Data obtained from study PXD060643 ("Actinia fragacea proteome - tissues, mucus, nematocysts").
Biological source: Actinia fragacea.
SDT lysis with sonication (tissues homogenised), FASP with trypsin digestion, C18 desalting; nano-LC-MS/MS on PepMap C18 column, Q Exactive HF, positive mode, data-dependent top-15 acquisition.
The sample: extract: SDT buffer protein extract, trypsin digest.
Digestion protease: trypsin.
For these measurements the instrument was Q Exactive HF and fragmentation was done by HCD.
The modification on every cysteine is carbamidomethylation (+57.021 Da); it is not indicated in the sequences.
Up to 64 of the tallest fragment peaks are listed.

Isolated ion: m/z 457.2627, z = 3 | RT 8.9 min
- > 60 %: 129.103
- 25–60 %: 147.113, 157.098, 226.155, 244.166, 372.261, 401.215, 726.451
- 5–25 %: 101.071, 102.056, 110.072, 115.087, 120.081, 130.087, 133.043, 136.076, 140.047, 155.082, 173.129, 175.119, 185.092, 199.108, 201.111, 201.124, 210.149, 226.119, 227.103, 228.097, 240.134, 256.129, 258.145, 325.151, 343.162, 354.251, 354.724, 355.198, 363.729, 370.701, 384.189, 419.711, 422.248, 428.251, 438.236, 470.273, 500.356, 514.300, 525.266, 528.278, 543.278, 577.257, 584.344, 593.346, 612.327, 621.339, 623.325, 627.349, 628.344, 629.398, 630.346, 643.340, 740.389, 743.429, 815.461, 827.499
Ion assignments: 147.11 -> y1 +K, 372.26 -> y3 +PK, 500.36 -> y4 +K, 629.40 -> y5 +E, 726.45 -> y6 +P, 363.73 -> y6(2+), 827.50 -> y7 +T, 593.35 -> y11(2+), 428.25 -> y12(3+) +P, 185.09 -> b2 +SP, 343.16 -> b4 +GT, 543.28 -> b6 +SI, 129.10 -> y1-H2O, 130.09 -> y1-NH3, 354.25 -> y3-H2O, 354.72 -> y6-H2O(2+), 584.34 -> y11-H2O(2+), 325.15 -> b4-H2O, 525.27 -> b6-H2O, 157.10 -> a2, 256.13 -> int PGT, 355.20 -> int PEK, 102.06 -> immonium E
Best match: SPGTSITPEKPKK
Conf.: firm, 98%
Other candidates: none
Calculated mass: 1368.7613 Da
Intensity explained: 52%
Bond coverage: 9 of 12
Neutral mass: 1368.766 Da